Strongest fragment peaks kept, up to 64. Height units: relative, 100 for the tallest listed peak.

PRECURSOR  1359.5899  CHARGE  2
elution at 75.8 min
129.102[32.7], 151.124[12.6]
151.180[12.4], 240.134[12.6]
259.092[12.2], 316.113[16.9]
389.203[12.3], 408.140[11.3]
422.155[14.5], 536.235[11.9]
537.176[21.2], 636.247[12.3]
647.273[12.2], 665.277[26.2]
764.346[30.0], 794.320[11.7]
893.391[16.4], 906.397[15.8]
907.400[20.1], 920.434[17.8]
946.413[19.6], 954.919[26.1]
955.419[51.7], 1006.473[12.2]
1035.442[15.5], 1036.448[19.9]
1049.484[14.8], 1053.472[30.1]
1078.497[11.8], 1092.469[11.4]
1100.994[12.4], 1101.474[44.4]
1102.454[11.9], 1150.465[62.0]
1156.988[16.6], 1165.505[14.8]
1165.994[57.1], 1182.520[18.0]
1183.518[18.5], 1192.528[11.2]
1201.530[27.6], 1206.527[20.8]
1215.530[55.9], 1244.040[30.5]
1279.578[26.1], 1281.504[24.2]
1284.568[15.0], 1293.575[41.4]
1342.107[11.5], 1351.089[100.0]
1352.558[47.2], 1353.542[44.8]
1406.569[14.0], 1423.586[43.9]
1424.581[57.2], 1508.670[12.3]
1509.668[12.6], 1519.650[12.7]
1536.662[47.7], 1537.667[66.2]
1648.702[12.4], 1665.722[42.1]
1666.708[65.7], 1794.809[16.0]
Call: EGEFSEAREDMAALEKDYEEVGVD
Conf.: 0.99
PTMs: none
Precursor mass error: +0.1 ppm
Bonds covered: 12 of 23
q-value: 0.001
Precursor neutral mass: 2717.165 Da
Residues whose order the peaks leave open: E1-E3, F4-R8, K16-D17, V21-D24
Ion assignments:
m/z 259.092: EE internal
m/z 316.113: b3
m/z 389.203: y4
m/z 408.140: DYE internal
m/z 422.155: YEE internal
m/z 536.235: EKDY internal
m/z 906.397: b8
m/z 946.413: b17-NH3^2
m/z 954.919: b17^2
m/z 955.419: b17^2 M+1
m/z 1035.442: b9
m/z 1036.448: b18^2
m/z 1053.472: y9
m/z 1092.469: b19-NH3^2
m/z 1150.465: b10
m/z 1156.988: b20-NH3^2
m/z 1165.505: b20^2
m/z 1182.520: y10
m/z 1183.518: y10 M+1
m/z 1206.527: b21-NH3^2
m/z 1281.504: b11
m/z 1284.568: b23-NH3^2
m/z 1351.089: prec-NH3^2
m/z 1352.558: b12
m/z 1406.569: b13-NH3
m/z 1423.586: b13
m/z 1424.581: b13 M+1
m/z 1508.670: a14
m/z 1509.668: a14 M+1
m/z 1519.650: b14-NH3
m/z 1536.662: b14
m/z 1537.667: b14 M+1
m/z 1648.702: b15-NH3
m/z 1665.722: b15
m/z 1666.708: y15-NH3

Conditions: Species in the dataset: Escherichia coli and Homo sapiens. Recorded for this sample: strain: A549; material: cells. Which protease was used? None; the peptides were measured undigested. Instrument used: Orbitrap Exploris 480. Fragmentation used: HCD.